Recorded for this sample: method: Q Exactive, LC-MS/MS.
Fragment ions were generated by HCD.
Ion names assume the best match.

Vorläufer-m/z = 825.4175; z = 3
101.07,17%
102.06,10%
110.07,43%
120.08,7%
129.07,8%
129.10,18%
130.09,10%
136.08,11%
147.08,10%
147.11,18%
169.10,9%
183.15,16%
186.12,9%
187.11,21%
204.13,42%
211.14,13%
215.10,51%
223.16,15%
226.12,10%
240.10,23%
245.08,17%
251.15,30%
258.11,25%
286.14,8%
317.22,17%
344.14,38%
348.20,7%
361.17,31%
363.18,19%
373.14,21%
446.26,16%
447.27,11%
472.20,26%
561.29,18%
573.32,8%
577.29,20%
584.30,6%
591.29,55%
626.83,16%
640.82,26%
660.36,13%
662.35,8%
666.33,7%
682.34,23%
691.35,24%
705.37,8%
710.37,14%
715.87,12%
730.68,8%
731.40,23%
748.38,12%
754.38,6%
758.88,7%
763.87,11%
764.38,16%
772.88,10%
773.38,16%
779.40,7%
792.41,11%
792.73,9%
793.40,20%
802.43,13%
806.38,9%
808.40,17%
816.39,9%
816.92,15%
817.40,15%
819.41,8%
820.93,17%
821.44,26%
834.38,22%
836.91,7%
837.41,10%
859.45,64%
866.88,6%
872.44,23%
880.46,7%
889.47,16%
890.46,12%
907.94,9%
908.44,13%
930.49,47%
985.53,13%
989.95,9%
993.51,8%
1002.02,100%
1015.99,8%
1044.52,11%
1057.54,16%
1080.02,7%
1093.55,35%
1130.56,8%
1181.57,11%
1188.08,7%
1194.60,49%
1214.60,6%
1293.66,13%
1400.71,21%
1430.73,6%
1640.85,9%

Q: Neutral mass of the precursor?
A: 2473.231 Da = 3 × (m/z − 1.00728).

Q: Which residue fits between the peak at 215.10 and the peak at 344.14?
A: Delta = 129.04; match: glutamate (E) (residue mass 129.04).

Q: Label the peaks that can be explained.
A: 147.11 (y1 +K); 204.13 (y2 +G); 317.22 (y3 +L); 446.26 (y4 +E); 561.29 (y5 +D); 660.36 (y6 +V); 731.40 (y7 +A); 802.43 (y8 +A); 859.45 (y9 +G); 930.49 (y10 +A); 1093.55 (y11 +Y); 1194.60 (y12 +T); 1293.66 (y13 +V); 1430.73 (y14 +H); 715.87 (y14^2); 1640.85 (y16 +PL); 820.93 (y16^2); 889.47 (y17^2 +H); 1002.02 (y19^2 +PQ); 1130.56 (y21^2 +EQ); 1188.08 (y22^2 +D); 215.10 (b2 +VD); 344.14 (b3 +E); 472.20 (b4 +Q); 834.38 (b7 +PQH); 1181.57 (b10 +PLH); 591.29 (b10^2); 640.82 (b11^2 +V); 691.35 (b12^2 +T); 772.88 (b13^2 +Y); 808.40 (b14^2 +A); 836.91 (b15^2 +G); 907.94 (b17^2 +AA); 129.10 (y1-18); 130.09 (y1-17); 186.12 (y2-18); 880.46 (y17-18^2); 993.51 (y19-17^2); 1057.54 (y20-17^2); 682.34 (b12-18^2); 763.87 (b13-18^2); 187.11 (a2); 806.38 (a7); 819.41 (precursor-18^3); 129.07 (internal AG); 183.15 (internal PL-28); 211.14 (internal PL); 223.16 (internal LH-28); 226.12 (internal QP); 240.10 (internal EQ-18); 245.08 (internal DE); 251.15 (internal LH); 258.11 (internal EQ); 286.14 (internal AVD); 348.20 (internal HPL); 363.18 (internal PQH); 373.14 (internal DEQ); 447.27 (internal PLHV); 573.32 (internal PQHPL); 710.37 (internal PQHPLH); 101.07 (imm. Q); 102.06 (imm. E); 110.07 (imm. H); 136.08 (imm. Y); 773.38 (b13^2 13C); 821.44 (y16^2 13C); 837.41 (b15^2 13C); 908.44 (b17^2 13C)

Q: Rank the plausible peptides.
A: VDEQPQHPLHVTYAGAAVDELGK
Posterior probability: 99%

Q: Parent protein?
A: Phosphatidylethanolamine-binding protein 1 (PEBP1, P30086), residues 17 to 39.